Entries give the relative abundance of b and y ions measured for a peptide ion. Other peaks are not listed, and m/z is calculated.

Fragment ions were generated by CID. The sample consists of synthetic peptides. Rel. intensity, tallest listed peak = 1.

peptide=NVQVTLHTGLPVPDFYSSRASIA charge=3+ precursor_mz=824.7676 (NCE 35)
259.1583[0.01] "y5²⁺"
290.1711[0.03] "y3"
342.1772[0.10] "b3"
346.1903[0.01] "y7²⁺"
361.2082[0.04] "y4"
427.7220[0.05] "y8²⁺"
441.2456[0.07] "b4"
447.2456[0.02] "b8²⁺"
501.2562[0.05] "y9²⁺"
517.3093[0.07] "y5"
532.2984[0.20] "b10²⁺"
542.2933[0.03] "b5"
580.8248[0.29] "b11²⁺"
604.3413[0.12] "y6"
607.2960[0.91] "y11²⁺"
630.3589[0.43] "b12²⁺"
655.3774[0.08] "b6"
656.8303[0.08] "y12²⁺"
691.3734[0.29] "y7"
705.3566[1.00] "y13²⁺"
736.3988[0.25] "b14²⁺"
792.4363[0.42] "b7"
809.9330[0.26] "b15²⁺"
840.9332[0.02] "y16²⁺"
854.4366[0.15] "y8"
891.4647[0.16] "b16²⁺"
893.4839[0.17] "b8"
934.9807[0.06] "b17²⁺"
950.5054[0.17] "b9"
966.0047[0.04] "y18²⁺"
978.4967[0.06] "b18²⁺"
1001.5051[0.14] "y9"
1063.5895[0.87] "b10"
1066.0627[0.18] "y20²⁺"
1116.5320[0.06] "y10"
1160.6422[0.05] "b11"
1192.1239[0.07] "b22²⁺"
1213.5848[0.65] "y11"
1259.7107[0.62] "b12"
1312.6532[0.03] "y12"
1356.7634[0.02] "b13"
1409.7059[0.09] "y13"
1471.7904[0.01] "b14"
1522.7900[0.01] "y14"

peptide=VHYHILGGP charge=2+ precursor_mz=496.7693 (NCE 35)
173.0921[0.21] "y2"
230.1135[0.23] "y3"
237.1346[0.30] "b2"
269.1320[0.01] "b4²⁺"
325.6741[0.03] "b5²⁺"
343.1976[0.24] "y4"
382.2161[0.11] "b6²⁺"
400.1979[0.07] "b3"
410.7269[0.15] "b7²⁺"
439.2376[0.69] "b8²⁺"
447.2350[0.45] "y8²⁺"
456.2816[0.11] "y5"
537.2568[0.16] "b4"
593.3406[0.07] "y6"
650.3409[0.51] "b5"
756.4039[0.61] "y7"
763.4250[1.00] "b6"
820.4464[0.37] "b7"
877.4679[0.71] "b8"
893.4628[0.01] "y8"

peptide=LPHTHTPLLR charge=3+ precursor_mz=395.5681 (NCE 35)
174.6051[0.01] "b3²⁺"
175.1190[0.04] "y1"
201.1472[0.02] "y3²⁺"
211.1441[0.37] "b2"
225.1290[0.03] "b4²⁺"
249.6736[0.61] "y4²⁺"
288.2030[0.16] "y2"
293.6584[0.08] "b5²⁺"
300.1974[0.33] "y5²⁺"
344.1823[0.69] "b6²⁺"
348.2030[0.08] "b3"
368.7269[0.04] "y6²⁺"
392.7086[0.01] "b7²⁺"
401.2871[0.08] "y3"
419.2507[0.09] "y7²⁺"
449.2507[0.02] "b4"
487.7802[1.00] "y8²⁺"
498.3398[1.00] "y4"
505.7927[0.02] "b9²⁺"
536.3065[0.46] "y9²⁺"
586.3096[0.13] "b5"
599.3875[0.06] "y5"
687.3573[0.11] "b6"
736.4464[0.02] "y6"
784.4100[0.01] "b7"
837.4941[0.01] "y7"

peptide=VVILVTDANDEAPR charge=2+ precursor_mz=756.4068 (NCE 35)
272.1717[0.31] "y2"
312.2282[0.16] "b3"
343.2088[0.23] "y3"
386.6828[0.01] "y7²⁺"
425.3122[0.28] "b4"
444.1963[0.01] "y8²⁺"
472.2514[0.08] "y4"
494.7202[0.01] "y9²⁺"
524.3807[0.31] "b5"
544.2543[0.02] "y10²⁺"
587.2784[0.13] "y5"
600.7964[0.05] "y11²⁺"
625.4283[0.11] "b6"
657.3384[0.23] "y12²⁺"
701.3213[0.26] "y6"
706.8726[0.01] "y13²⁺"
740.4553[0.13] "b7"
772.3584[0.25] "y7"
811.4924[0.13] "b8"
887.3854[0.45] "y8"
925.5353[0.06] "b9"
988.4330[1.00] "y9"
1040.5623[0.06] "b10"
1087.5015[0.38] "y10"
1169.6049[0.21] "b11"
1200.5854[0.13] "y11"
1240.6420[0.36] "b12"
1313.6696[0.03] "y12"
1337.6947[0.01] "b13"
1412.7380[0.01] "y13"

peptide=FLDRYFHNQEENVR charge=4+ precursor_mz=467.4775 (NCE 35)
137.5973[0.01] "y2²⁺"
175.1190[0.05] "y1"
194.6188[0.01] "y3²⁺"
259.1401[0.01] "y4²⁺"
261.1598[0.08] "b2"
266.6476[0.01] "b4²⁺"
274.1874[0.09] "y2"
327.1643[0.01] "b7³⁺"
365.1786[0.01] "b8³⁺"
376.1867[0.01] "b3"
387.6907[0.01] "y6²⁺"
388.2303[0.27] "y3"
407.8648[0.09] "b9³⁺"
444.7121[0.02] "y7²⁺"
450.8790[0.25] "b10³⁺"
490.2429[0.06] "b7²⁺"
497.9078[0.03] "y11³⁺"
513.2416[0.01] "y8²⁺"
517.2729[0.14] "y4"
531.9075[0.04] "b12³⁺"
532.2878[0.04] "b4"
536.2501[1.00] "y12³⁺"
547.2643[0.04] "b8²⁺"
564.9304[0.01] "b13³⁺"
573.9448[0.50] "y13³⁺"
586.7758[0.01] "y9²⁺"
611.2936[0.16] "b9²⁺"
646.3155[0.05] "y5"
668.3074[0.03] "y10²⁺"
675.8149[0.28] "b10²⁺"
695.3511[0.01] "b5"
740.3362[0.05] "b11²⁺"
746.3580[0.01] "y11²⁺"
774.3741[0.01] "y6"
797.3577[0.02] "b12²⁺"
842.4196[0.01] "b6"
888.4170[0.01] "y7"
979.4785[0.01] "b7"
1093.5214[0.01] "b8"